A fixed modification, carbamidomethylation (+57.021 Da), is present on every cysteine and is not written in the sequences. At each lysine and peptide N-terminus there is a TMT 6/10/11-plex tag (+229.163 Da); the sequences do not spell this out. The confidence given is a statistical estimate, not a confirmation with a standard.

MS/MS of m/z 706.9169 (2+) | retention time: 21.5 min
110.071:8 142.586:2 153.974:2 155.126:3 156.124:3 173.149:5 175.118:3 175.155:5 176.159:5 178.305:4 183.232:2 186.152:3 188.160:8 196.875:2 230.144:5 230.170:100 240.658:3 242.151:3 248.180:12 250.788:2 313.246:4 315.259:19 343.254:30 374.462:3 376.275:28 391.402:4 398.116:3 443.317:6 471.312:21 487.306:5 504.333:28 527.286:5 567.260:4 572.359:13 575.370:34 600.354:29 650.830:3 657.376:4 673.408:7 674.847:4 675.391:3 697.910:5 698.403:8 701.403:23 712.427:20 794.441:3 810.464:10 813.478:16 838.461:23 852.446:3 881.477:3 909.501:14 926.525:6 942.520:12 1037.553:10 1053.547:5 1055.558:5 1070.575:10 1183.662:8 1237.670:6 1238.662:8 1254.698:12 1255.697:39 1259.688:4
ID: LQETHAQK 0.99
Intensity explained: 70%
Observed mass: 1411.819 Da
Fragment annotation:
110.071 8 imm H
142.586 2 unknown
153.974 2 unknown
155.126 3 unknown
156.124 3 unknown
173.149 5 unknown
175.118 3 unknown
175.155 5 unknown
176.159 5 unknown
178.305 4 unknown
183.232 2 unknown
186.152 3 unknown
188.160 8 unknown
196.875 2 unknown
230.144 5 unknown
230.170 100 tag ion
240.658 3 unknown
242.151 3 unknown
248.180 12 unknown
250.788 2 unknown
313.246 4 unknown
315.259 19 a1
343.254 30 b1
374.462 3 unknown
376.275 28 y1
391.402 4 unknown
398.116 3 unknown
443.317 6 a2
471.312 21 b2
487.306 5 y2-NH3
504.333 28 y2
527.286 5 unknown
567.260 4 unknown
572.359 13 a3
575.370 34 y3
600.354 29 b3
650.830 3 unknown
657.376 4 unknown
673.408 7 a4
674.847 4 unknown
675.391 3 unknown
697.910 5 prec-H2O²⁺
698.403 8 prec-NH3²⁺
701.403 23 b4
712.427 20 y4
794.441 3 unknown
810.464 10 a5
813.478 16 y5
838.461 23 b5
852.446 3 unknown
881.477 3 unknown
909.501 14 b6
926.525 6 unknown
942.520 12 y6
1037.553 10 b7
1053.547 5 y7-NH3
1055.558 5 unknown
1070.575 10 y7
1183.662 8 unknown
1237.670 6 unknown
1238.662 8 unknown
1254.698 12 unknown
1255.697 39 unknown
1259.688 4 unknown

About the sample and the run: Species listed for the study: Homo sapiens and Mus musculus. Sample conditions: method: TMT isobaric labelling, high pH reversed-phase fractionation, nanoLC-MS/MS DDA; fraction: fraction 11. The digesting enzyme was trypsin. Fragmentation = HCD.